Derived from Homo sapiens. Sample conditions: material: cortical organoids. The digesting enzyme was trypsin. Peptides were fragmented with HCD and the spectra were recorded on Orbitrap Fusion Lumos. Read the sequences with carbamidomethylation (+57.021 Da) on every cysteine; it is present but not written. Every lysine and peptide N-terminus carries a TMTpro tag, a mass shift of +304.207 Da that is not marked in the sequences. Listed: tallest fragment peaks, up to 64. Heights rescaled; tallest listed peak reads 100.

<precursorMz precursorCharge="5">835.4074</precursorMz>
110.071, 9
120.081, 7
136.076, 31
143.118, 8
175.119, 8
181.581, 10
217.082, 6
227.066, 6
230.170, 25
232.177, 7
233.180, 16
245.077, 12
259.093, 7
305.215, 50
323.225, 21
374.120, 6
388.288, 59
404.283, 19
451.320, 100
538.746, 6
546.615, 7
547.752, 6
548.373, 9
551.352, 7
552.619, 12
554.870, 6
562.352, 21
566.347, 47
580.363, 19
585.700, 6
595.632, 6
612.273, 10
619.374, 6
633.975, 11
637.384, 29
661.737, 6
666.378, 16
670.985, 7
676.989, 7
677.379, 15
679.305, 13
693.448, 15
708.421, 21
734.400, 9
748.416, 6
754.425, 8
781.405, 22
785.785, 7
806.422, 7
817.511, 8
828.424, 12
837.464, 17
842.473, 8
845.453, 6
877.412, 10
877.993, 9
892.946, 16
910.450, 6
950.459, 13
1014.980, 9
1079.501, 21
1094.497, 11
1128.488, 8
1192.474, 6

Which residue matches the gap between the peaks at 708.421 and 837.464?
That is a gap of 129.043, so it matches glutamate (E) (residue mass 129.043).

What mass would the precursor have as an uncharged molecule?
Result 4172.001 Da; calc: (m/z − 1.00728) × 5.

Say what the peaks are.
{"451.320": "y1 +K", "566.347": "y2 +D", "637.384": "y3 +A", "708.421": "y4 +A", "837.464": "y5 +E", "842.473": "y10++", "877.993": "y11++ +A", "404.283": "b1 +V", "551.352": "b2 +F", "666.378": "b3 +D", "781.405": "b4 +D", "910.450": "b5 +E", "1192.474": "b7 +S[Phospho]D", "877.412": "b9++ +EK", "1128.488": "b13++", "619.374": "y3-H2O", "1094.497": "b7-H3PO4", "828.424": "b9-H3PO4++", "892.946": "b10-H3PO4++", "950.459": "b11-H3PO4++", "1014.980": "b12-H3PO4++", "1079.501": "b13-H3PO4++", "217.082": "int. DE-CO", "227.066": "int. DE-H2O", "245.077": "int. DE", "259.093": "int. EE", "374.120": "int. EDE", "562.352": "int. EK", "677.379": "int. DEK", "734.400": "int. DEKG", "748.416": "int. ADEK", "806.422": "int. DEKE", "120.081": "immonium F", "136.076": "immonium Y", "305.215": "tag ion"}

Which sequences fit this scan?
VFDDES[Phospho]DEKEDEEYADEKGLEAADK - 99%

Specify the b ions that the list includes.
b1, b2, b3, b4, b5, b7, b9 and b13.

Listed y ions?
y1, y2, y3, y4, y5, y10 and y11.

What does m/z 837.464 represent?
Identity of m/z 837.464: y5 - the last 5 residues (EAADK), charge 1+.